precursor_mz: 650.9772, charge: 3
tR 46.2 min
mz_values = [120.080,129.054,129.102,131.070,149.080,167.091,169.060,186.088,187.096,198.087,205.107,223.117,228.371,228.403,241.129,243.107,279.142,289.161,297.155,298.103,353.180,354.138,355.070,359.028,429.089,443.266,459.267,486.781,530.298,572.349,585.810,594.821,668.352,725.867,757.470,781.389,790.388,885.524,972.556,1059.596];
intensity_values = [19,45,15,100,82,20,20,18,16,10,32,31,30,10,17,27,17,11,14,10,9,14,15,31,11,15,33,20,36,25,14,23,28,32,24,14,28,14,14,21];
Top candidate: EGGQEDFESSGAGKIGLGGR (0.99)
Modifications: none; Formula: C80H127N25O32; Calculated monoisotopic mass: 1949.9079 Da; Precursor mass error: +1.0 ppm; Matched intensity: 47%; Bonds covered: 11 of 19; Source protein: Keratin, type I cytoskeletal 9 (KRT9, P35527); Position in protein: 459-478; Observed mass: 1949.910 Da; Termini: one end was not made by the enzyme; Order not fixed by the main ion series: E1-Q4, G11-A12, G13-K14, G16-L17, G18-R20
Fragment annotation: [(120.08, "immonium F"), (169.06, "b(2)-H2O"), (186.09, "int GQ"), (243.11, "int GGQ"), (289.16, "y(3)"), (354.14, "b(4)-H2O"), (443.27, "y(10)^2"), (459.27, "y(5)"), (486.78, "y(11)^2"), (530.30, "y(12)^2"), (572.35, "y(6)"), (585.81, "y(13)-H2O^2"), (594.82, "y(13)^2"), (668.35, "y(14)^2"), (725.87, "y(15)^2"), (757.47, "y(8)"), (781.39, "y(16)-H2O^2"), (790.39, "y(16)^2"), (885.52, "y(10)"), (972.56, "y(11)"), (1059.60, "y(12)")]

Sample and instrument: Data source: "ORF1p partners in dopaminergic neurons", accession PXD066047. Species in the dataset: Homo sapiens and Mus musculus. Sample conditions: material: differentiated dopaminergic neurons. The protein sample was treated with trypsin for digestion. Fragmentation by HCD; spectra measured on Orbitrap Exploris 480.